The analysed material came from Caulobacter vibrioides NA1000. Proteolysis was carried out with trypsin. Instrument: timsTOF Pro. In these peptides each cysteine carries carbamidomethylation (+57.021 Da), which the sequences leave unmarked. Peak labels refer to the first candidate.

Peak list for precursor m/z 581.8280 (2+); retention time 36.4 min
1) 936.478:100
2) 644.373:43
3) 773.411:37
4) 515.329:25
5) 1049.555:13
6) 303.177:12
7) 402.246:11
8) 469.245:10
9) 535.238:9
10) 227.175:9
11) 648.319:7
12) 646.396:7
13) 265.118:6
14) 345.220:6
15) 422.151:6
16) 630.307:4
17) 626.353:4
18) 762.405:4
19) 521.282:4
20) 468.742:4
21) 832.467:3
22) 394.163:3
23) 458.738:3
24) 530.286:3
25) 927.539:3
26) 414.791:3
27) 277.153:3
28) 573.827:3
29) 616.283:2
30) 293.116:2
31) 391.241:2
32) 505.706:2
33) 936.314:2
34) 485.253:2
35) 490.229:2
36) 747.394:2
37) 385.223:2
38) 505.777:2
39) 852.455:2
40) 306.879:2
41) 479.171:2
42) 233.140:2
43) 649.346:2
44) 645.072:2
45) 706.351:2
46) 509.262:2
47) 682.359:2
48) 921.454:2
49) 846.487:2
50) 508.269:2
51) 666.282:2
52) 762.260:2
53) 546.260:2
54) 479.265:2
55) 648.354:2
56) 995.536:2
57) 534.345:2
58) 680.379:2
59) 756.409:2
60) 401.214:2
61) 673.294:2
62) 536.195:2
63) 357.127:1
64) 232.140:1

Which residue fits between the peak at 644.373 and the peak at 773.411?
Delta = 129.038; match: glutamate (E) (residue mass 129.043).

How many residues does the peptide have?
Length: 10 residues.

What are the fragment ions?
y8 at 936.478; y6 at 644.373; y7 at 773.411; y5 at 515.329; y9 at 1049.555; y3 at 303.177; y4 at 402.246; int(IYEE) at 535.238; b2 at 227.175; b5 at 648.319; b5-H2O at 630.307; y8 2+ at 468.742; int(IY) at 277.153; y4-NH3 at 385.223; y2 at 232.140

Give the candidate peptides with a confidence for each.
IIYEELVAGR
Confidence in the match: near certain, 99%
Runners-up: none in contention

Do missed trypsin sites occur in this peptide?
There are none.

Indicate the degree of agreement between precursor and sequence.
The mass error is +1.8 ppm, as the calculated m/z is 581.8270.